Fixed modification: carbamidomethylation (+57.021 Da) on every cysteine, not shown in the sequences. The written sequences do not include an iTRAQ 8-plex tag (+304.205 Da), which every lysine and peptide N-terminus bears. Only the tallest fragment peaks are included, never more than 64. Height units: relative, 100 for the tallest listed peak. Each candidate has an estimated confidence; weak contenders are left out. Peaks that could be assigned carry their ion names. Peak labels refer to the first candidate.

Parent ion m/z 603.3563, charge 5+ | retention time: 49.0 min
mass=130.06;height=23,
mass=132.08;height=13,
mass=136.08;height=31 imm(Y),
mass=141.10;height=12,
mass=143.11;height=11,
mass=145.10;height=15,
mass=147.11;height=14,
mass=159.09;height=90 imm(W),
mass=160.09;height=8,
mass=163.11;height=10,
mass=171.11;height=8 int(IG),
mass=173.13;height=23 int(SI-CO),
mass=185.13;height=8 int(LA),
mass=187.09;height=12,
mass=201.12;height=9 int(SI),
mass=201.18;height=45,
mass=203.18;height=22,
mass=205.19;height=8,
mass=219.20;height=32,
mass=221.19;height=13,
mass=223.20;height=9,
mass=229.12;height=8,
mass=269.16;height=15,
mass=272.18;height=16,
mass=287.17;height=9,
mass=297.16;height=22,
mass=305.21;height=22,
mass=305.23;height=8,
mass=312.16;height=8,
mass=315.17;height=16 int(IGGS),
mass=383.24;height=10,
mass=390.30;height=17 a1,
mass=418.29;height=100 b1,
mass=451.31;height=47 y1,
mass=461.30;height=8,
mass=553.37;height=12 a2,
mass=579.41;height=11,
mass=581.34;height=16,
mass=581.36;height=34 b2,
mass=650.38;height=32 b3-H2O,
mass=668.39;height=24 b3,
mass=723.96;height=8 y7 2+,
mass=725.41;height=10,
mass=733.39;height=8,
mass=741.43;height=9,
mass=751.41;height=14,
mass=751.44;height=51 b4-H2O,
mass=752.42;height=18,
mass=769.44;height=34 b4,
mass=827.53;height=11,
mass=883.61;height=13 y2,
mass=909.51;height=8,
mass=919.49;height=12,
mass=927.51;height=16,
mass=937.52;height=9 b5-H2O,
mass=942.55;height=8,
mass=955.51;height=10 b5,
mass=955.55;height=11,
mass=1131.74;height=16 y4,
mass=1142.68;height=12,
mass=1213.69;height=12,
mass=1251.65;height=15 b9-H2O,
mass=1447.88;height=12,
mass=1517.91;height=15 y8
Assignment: LYSTWIGGSILASLDTFKK (confidence 0.99)
Chemical formula: C120[13C]21H226N31[15N]3O37; Explained intensity: 53%; Bonds covered: 10 of 18; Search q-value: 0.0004; Observed mass: 3011.745 Da; Order not fixed by the main ion series: I6-L11, S13-D15, T16-F17

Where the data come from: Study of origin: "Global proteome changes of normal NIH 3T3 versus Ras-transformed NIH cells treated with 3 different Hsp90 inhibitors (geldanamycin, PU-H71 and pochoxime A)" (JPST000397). Biological source: Mus musculus. Conditions of this sample: material: cultured fibroblast cells; time: 24 h treatment; medium: DMEM with 10% fetal bovine serum; mixed in run: normal NIH-3T3 and Ras-transformed NIH-3T3 cells treated with vehicle (DMSO), geldanamycin, PU-H71 or pochoxime A. Peptides were produced with trypsin as the protease. Tandem mass spectra were obtained on TripleTOF 5600.